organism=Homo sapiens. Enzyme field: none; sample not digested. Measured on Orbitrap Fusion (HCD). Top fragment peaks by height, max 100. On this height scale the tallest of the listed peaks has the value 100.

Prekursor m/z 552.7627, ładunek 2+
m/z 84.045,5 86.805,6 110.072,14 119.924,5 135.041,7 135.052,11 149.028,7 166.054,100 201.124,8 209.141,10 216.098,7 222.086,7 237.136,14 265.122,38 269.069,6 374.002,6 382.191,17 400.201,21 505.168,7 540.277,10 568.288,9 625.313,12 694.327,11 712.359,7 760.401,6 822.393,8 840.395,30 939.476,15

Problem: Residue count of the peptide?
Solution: 10 residues long.

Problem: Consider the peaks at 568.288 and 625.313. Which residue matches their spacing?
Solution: Peak-to-peak difference 57.025; matches glycine (G), residue mass 57.021.

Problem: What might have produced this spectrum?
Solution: HVYPAGSQVM[+15.9949] - 0.99

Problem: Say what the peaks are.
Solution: imm Q-17 84.045, imm H 110.072, y1 166.054, y2-64 201.124, a2 209.141, internal SQ 216.098, b2 237.136, y2 265.122, b3-18 382.191, b3 400.201, internal PAGSQV 540.277, b5 568.288, b6 625.313, b7-18 694.327, b8-18 822.393, b8 840.395, b9 939.476

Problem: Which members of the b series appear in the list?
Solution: b2, b3, b5, b6, b8 and b9.

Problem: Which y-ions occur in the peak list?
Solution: y1 and y2.

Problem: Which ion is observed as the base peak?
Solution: m/z 166.054: y1, the last residue (M), charge 1+.